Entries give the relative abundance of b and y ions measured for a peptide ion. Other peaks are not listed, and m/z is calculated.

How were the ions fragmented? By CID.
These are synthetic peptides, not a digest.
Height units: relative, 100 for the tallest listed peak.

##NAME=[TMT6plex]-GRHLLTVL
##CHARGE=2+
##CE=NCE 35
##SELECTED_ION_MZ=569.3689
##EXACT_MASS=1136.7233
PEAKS
231.170; 4 (y2)
287.192; 1 (b1)
332.218; 1 (y3)
347.222; 15 (b4^2)
403.764; 39 (b5^2)
426.277; 3 (y7^2)
443.293; 10 (b2)
445.302; 38 (y4)
454.287; 70 (b6^2)
503.822; 100 (b7^2)
558.386; 2 (y5)
580.352; 3 (b3)
693.436; 4 (b4)
695.445; 7 (y6)
806.520; 8 (b5)
851.546; 1 (y7)
907.568; 5 (b6)
1006.636; 1 (b7)

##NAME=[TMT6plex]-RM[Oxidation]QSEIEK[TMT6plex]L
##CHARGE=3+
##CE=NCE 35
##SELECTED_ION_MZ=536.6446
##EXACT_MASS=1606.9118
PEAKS
439.224; 100 (b5^2)
495.766; 100 (b6^2)
618.402; 100 (y3)
731.486; 100 (y4)

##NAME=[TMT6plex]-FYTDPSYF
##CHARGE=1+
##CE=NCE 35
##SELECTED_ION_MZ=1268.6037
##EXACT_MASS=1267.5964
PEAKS
377.239; 2 (b1)
540.302; 5 (b2)
641.350; 5 (b3)
756.377; 100 (b4)
940.461; 4 (b6)
1103.525; 18 (b7)

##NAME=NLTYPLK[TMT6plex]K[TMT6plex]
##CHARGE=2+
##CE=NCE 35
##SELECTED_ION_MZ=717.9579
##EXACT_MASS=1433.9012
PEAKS
228.134; 12 (b2)
329.182; 9 (b3)
376.276; 38 (y1)
472.339; 100 (y4^2)
492.245; 3 (b4)
530.324; 14 (b7^2)
553.871; 84 (y5^2)
589.298; 4 (b5)
604.394; 56 (y6^2)
660.936; 18 (y7^2)
702.382; 14 (b6)
733.534; 12 (y2)
846.618; 5 (y3)
943.670; 83 (y4)
1059.640; 19 (b7)
1106.734; 18 (y5)
1207.781; 15 (y6)